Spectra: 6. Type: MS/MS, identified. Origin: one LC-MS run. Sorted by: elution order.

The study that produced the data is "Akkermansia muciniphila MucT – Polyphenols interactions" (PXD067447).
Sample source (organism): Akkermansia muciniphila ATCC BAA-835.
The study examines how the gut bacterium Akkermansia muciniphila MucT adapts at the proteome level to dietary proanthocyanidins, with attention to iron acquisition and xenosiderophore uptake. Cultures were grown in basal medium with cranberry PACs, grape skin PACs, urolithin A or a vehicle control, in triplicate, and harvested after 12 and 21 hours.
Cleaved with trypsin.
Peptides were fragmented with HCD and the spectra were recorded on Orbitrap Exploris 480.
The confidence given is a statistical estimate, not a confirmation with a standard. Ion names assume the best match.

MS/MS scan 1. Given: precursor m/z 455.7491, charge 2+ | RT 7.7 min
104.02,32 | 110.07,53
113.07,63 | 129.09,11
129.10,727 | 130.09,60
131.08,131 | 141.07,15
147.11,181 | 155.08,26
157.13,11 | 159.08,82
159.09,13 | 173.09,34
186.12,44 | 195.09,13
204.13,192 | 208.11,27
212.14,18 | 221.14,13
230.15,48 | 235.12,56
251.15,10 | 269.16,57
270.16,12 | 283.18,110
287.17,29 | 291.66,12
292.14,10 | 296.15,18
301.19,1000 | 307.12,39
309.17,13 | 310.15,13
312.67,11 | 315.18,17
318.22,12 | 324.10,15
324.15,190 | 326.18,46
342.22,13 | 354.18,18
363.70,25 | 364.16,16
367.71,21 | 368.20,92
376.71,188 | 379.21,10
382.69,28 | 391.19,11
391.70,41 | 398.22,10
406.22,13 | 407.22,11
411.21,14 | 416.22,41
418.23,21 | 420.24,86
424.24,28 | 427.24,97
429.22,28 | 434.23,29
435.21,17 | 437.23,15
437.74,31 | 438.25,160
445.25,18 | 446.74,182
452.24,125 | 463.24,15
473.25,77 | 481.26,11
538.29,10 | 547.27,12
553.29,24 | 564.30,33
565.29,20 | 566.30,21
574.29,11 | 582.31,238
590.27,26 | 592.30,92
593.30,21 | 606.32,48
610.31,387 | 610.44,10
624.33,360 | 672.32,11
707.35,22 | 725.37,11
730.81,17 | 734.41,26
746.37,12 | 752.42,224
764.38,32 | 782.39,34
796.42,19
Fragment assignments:
- y1 +K, 147.11
- y2 +G, 204.13
- y3 +P, 301.19
- y4 +H, 438.25
- y5 +W, 624.33
- y5++, 312.67
- y6 +K, 752.42
- y6++, 376.71
- y7++ +T, 427.24
- b2 +GT, 159.08
- b3 +K, 287.17
- b4 +W, 473.25
- b5 +H, 610.31
- b6++ +P, 354.18
- b7 +G, 764.38
- b7++, 382.69
- y1-H2O, 129.10
- y1-NH3, 130.09
- y2-H2O, 186.12
- y3-H2O, 283.18
- y4-H2O, 420.24
- y6-NH3++, 368.20
- y7-H2O++, 418.23
- b2-H2O, 141.07
- b3-H2O, 269.16
- b5-H2O, 592.30
- b7-H2O, 746.37
- a2, 131.08
- a5, 582.31
- precursor-H2O++, 446.74
- int PG, 155.08
- int TK-H2O, 212.14
- int TK, 230.15
- int HP, 235.12
- int HPG, 292.14
- int WH-CO, 296.15
- int KW, 315.18
- int WH, 324.15
- int KWH, 452.24
- int TKWH, 553.29
- imm(H), 110.07
- imm(W), 159.09
Candidates:
- GTKWHPGK 99%
Mods: none | Bonds covered: 7 of 7 | Protein match: Large ribosomal subunit protein bL27 (rpmA, B2UNV3)

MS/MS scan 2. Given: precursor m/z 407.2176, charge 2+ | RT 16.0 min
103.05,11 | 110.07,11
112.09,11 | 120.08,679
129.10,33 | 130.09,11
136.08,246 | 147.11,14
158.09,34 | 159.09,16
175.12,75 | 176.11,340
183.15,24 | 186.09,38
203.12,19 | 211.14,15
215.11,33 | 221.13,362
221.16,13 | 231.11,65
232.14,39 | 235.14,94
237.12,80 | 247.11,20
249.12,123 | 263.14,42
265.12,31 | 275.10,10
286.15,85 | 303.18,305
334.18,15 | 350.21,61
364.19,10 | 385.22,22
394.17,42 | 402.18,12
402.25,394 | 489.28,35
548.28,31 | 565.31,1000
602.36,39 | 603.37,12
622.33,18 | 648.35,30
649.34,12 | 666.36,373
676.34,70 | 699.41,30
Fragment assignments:
- y1 +R, 175.12
- y2 +G, 232.14
- y3 +A, 303.18
- y4 +V, 402.25
- y5 +Y, 565.31
- y6 +T, 666.36
- b2 +FT, 249.12
- y1-NH3, 158.09
- y2-NH3, 215.11
- y3-NH3, 286.15
- y4-NH3, 385.22
- y5-NH3, 548.28
- y6-H2O, 648.35
- b2-H2O, 231.11
- b3-H2O, 394.17
- a2, 221.13
- int YV-CO, 235.14
- int TY-CO, 237.12
- int TY-H2O, 247.11
- int YV, 263.14
- int TY, 265.12
- int YVA, 334.18
- int TYV, 364.19
- imm(R-NH3), 112.09
- imm(F), 120.08
- imm(Y), 136.08
Candidates:
- FTYVAGR 99%
Mods: none | Bonds covered: 6 of 6 | Protein match: Isoleucine--tRNA ligase (ileS, B2UM84)

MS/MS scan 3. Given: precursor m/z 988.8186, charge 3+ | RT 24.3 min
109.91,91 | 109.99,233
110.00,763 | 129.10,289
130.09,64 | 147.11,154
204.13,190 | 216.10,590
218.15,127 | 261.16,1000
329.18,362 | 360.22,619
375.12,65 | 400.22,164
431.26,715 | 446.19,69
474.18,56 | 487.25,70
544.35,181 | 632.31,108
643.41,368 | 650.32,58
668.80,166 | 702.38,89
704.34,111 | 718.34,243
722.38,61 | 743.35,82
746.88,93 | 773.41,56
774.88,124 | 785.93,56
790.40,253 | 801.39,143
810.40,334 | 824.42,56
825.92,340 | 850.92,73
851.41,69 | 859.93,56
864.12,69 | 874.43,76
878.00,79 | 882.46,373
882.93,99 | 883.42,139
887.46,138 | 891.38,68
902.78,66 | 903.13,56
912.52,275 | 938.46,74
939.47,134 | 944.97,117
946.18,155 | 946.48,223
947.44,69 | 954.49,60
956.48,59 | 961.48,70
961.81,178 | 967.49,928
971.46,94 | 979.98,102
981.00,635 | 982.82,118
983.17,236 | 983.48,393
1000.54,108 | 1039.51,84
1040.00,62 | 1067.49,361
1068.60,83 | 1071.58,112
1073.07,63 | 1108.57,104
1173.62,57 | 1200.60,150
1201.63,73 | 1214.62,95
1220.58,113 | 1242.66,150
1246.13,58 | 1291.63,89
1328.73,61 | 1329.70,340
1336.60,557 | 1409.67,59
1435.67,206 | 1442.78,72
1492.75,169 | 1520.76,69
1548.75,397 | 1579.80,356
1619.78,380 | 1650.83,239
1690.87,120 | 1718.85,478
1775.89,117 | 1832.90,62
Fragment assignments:
- y1 +K, 147.11
- y2 +A, 218.15
- y4 +NV, 431.26
- y7 +AEA, 702.38
- y8 +A, 773.41
- y9 +N, 887.46
- y10 +L, 1000.54
- y11 +A, 1071.58
- y12 +E, 1200.60
- y13 +K, 1328.73
- y14 +N, 1442.78
- y15++ +K, 785.93
- y17++ +AL, 878.00
- y20++ +M[Oxidation]QD, 1073.07
- y21++ +A, 1108.57
- y23++ +M[Oxidation]K, 1246.13
- b4, 375.12
- b5 +V, 474.18
- b16++, 882.93
- b17++ +E, 947.44
- b19++ +AL, 1039.51
- b27++, 1409.67
- y1-H2O, 129.10
- y1-NH3, 130.09
- a5, 446.19
- precursor-CH4SO+++, 967.49
- precursor-H2O+++, 982.82
Candidates:
- SGDDVM[Oxidation]KAM[Oxidation]QDALKNKEALNAAEANVAK 90%
Mods: oxidation on M6 and oxidation on M9 | Bonds covered: 17 of 27 | Protein match: Thioredoxin domain (Amuc_0147, B2ULU7)

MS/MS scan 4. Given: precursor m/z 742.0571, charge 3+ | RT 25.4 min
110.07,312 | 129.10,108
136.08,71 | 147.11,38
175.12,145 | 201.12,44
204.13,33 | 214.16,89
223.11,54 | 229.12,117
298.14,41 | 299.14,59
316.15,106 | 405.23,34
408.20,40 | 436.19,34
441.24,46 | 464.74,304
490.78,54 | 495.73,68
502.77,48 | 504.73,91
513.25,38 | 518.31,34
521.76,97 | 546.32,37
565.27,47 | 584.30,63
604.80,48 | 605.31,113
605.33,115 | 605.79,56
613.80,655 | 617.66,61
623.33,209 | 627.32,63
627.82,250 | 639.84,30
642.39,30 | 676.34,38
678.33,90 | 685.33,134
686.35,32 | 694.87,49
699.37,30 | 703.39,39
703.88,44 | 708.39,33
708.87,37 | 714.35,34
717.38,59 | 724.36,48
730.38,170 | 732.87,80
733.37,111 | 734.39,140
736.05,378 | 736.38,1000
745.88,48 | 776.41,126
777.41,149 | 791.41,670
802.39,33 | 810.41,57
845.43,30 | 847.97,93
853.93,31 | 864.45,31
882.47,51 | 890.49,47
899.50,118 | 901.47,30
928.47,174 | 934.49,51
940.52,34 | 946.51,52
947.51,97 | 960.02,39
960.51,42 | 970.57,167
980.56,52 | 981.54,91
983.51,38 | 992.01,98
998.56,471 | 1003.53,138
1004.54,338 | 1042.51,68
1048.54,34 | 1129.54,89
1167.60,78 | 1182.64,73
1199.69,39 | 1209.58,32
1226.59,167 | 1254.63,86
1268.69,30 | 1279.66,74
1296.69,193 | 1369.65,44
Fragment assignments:
- y1 +R, 175.12
- y3 +VM, 405.23
- y4 +I, 518.31
- y6 +ES, 734.39
- y7 +G, 791.41
- y8 +H, 928.47
- y8++, 464.74
- y9 +N, 1042.51
- y9++, 521.76
- y10 +S, 1129.54
- y11 +P, 1226.59
- y11++, 613.80
- y17++, 934.49
- y17+++, 623.33
- y18++ +D, 992.01
- y19+++ +I, 699.37
- b8, 899.50
- b9 +V, 998.56
- b11 +PS, 1182.64
- b12 +N, 1296.69
- b13++ +H, 717.38
- b14++ +G, 745.88
- b15++ +E, 810.41
- b16++ +S, 853.93
- y9-NH3++, 513.25
- y11-NH3, 1209.58
- y11-H2O++, 604.80
- b8-NH3, 882.47
- b8-H2O++, 441.24
- b9-H2O, 980.56
- b9-NH3, 981.54
- b9-H2O++, 490.78
- b12-NH3, 1279.66
- b12-H2O++, 639.84
- b17-H2O++, 901.47
- a2, 214.16
- a9, 970.57
- a12, 1268.69
- precursor-H2O+++, 736.05
- precursor-NH3+++, 736.38
- int SI, 201.12
- int ID, 229.12
- int PSN, 299.14
- int PSNH, 436.19
- imm(H), 110.07
Candidates:
- QIDLRVSSVPSNHGESIVMR 99%
Mods: none | Bonds covered: 14 of 19 | Protein match: Type II secretion system protein E (Amuc_1586, B2ULL9)

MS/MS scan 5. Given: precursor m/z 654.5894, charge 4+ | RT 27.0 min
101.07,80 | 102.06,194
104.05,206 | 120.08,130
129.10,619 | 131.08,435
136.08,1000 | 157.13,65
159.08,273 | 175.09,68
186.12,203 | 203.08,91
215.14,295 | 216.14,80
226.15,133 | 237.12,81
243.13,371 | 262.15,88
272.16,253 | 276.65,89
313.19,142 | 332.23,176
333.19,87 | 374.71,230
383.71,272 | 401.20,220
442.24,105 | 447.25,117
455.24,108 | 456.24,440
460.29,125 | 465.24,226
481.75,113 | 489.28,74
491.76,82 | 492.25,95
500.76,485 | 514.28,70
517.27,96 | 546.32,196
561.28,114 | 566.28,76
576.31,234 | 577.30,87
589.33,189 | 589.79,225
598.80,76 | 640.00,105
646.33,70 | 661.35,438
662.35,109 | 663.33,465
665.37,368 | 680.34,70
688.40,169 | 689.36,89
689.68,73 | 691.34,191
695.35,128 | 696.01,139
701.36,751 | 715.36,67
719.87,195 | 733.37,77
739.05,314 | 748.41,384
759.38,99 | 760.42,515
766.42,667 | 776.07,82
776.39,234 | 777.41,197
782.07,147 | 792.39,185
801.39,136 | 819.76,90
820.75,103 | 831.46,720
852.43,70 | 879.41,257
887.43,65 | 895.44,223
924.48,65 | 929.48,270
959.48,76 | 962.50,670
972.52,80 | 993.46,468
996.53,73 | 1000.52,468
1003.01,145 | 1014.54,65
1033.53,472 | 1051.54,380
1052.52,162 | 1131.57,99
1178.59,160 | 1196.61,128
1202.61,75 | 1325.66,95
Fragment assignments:
- y2 +SR, 262.15
- y4 +NI, 489.28
- y5 +S, 576.31
- y6 +D, 691.34
- y7 +T, 792.39
- y8 +S, 879.41
- y9 +N, 993.46
- y10++ +K, 561.28
- y11 +G, 1178.59
- y11++, 589.79
- y12 +F, 1325.66
- y12++, 663.33
- y13++ +I, 719.87
- y16++ +STY, 895.44
- y17++ +K, 959.48
- y17+++, 640.00
- y18++ +S, 1003.01
- y19++ +P, 1051.54
- y19+++, 701.36
- y20+++ +L, 739.05
- y21+++ +E, 782.07
- y22+++ +I, 819.76
- b2 +SA, 159.08
- b3 +I, 272.16
- b4 +E, 401.20
- b5 +L, 514.28
- b10, 1014.54
- b10-H2O, 996.53
- a2, 131.08
- int PSK, 313.19
- int FGK, 333.19
- imm(E), 102.06
- imm(F), 120.08
- imm(Y), 136.08
Candidates:
- SAIELPSKSTYIFGKNSTDSNISR 99%
Mods: none | Bonds covered: 19 of 23 | Protein match: Uncharacterized protein (Amuc_0174, B2ULX4)
Likely also present: NRPSPLTYAMAVDVDGKK (3+, m/z 654.68): y3 332.23, y4 447.25, b4 455.24, y5 546.32, y6 661.35, b6 665.37, y7 760.42, b7 766.42, y8 831.46, b8 929.48, y9 962.50, b9 1000.52, y10 1033.53, b10 1131.57, y11 1196.61

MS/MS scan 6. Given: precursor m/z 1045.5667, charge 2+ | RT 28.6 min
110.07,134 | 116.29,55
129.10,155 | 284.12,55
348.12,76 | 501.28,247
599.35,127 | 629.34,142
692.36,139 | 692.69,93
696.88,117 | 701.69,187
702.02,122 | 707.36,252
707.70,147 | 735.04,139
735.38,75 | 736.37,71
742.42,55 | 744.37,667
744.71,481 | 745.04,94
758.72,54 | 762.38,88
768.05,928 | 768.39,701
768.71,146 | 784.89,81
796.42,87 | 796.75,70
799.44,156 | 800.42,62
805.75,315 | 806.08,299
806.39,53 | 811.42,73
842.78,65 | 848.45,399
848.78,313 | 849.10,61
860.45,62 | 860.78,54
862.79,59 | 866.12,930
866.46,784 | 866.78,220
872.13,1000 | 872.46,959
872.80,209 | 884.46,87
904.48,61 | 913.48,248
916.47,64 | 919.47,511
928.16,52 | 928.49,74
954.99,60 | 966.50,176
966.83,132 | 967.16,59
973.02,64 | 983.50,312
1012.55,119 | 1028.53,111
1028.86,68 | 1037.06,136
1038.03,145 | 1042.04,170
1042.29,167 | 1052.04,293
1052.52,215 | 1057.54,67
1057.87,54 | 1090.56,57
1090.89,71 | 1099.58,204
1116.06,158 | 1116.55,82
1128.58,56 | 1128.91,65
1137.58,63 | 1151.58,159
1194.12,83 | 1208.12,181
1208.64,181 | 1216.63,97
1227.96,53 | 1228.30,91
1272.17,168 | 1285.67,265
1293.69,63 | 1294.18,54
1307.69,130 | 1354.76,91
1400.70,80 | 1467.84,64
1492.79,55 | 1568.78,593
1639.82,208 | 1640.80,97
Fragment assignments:
- y5, 599.35
- y11, 1354.76
- y12 +L, 1467.84
- b3 +MTD, 348.12
- b6 +FKL, 736.37
- y1-H2O, 129.10
- precursor-NH3++, 1037.06
Candidates:
- MTDFKLFQNRPLPQNIK 90%
Mods: none | Bonds covered: 4 of 16 | Protein match: DUF3472 domain-containing protein (Amuc_1603, B2ULN6)
Likely also present: HRVTNWTLLRDQTTDAGHQALKAPADWSVNGIQPAGTR (4+, m/z 1046.29): y5 501.28, y6 629.34, y7 742.42, y8 799.44, y9 913.48, y10 1012.55, y11 1099.58, y12 1285.67, y13 1400.70, y15 1568.78, y16 1639.82